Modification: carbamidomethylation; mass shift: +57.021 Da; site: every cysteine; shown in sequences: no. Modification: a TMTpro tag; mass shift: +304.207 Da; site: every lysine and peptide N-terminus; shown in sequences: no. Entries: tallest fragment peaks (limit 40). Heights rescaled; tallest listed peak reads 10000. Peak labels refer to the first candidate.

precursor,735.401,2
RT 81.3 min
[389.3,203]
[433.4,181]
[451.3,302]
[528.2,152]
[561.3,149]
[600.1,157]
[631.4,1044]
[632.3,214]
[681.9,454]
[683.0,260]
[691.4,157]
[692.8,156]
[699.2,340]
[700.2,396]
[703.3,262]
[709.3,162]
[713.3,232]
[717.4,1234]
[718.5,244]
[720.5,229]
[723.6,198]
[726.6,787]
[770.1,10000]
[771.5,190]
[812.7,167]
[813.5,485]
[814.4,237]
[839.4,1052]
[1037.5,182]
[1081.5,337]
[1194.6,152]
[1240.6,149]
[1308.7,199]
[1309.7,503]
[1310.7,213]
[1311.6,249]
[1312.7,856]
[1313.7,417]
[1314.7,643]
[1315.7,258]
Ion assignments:
y3 +ITR: 389.3
y5 +IE: 631.4
b4: 839.4
b6 +IE: 1081.5
b7 +I: 1194.6
precursor-H2O++: 726.6
y5 iso1: 632.3
Possible sequences:
  QQYDIEITR	fairly high
Modifications: only the fixed ones; Molecular formula: C58[13C]7H105N15[15N]2O21; Calculated mass: 1468.7846 Da; Explained intensity: 16%; Bonds covered: 3 of 8; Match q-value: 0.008; Source protein: Coiled-coil domain-containing protein 14 (CCDC14, Q49A88); Stretches of unproven order: Q1-D4, I5-E6, T8-R9

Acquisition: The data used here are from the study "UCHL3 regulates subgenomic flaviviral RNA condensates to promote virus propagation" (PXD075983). The sample is from Homo sapiens. Recorded for this sample: strain: HEK293; material: streptavidin pulldown of cell lysate; extract: biotinylated proteins (BASU proximity labelling, streptavidin enrichment); mixed conditions: ZIKV sfRNA-BoxB or control RNA motif, Zika virus or mock infection. The peptides result from digestion with trypsin. Acquired on Q Exactive HF with CID. Fragment tolerance: 0.5 m/z.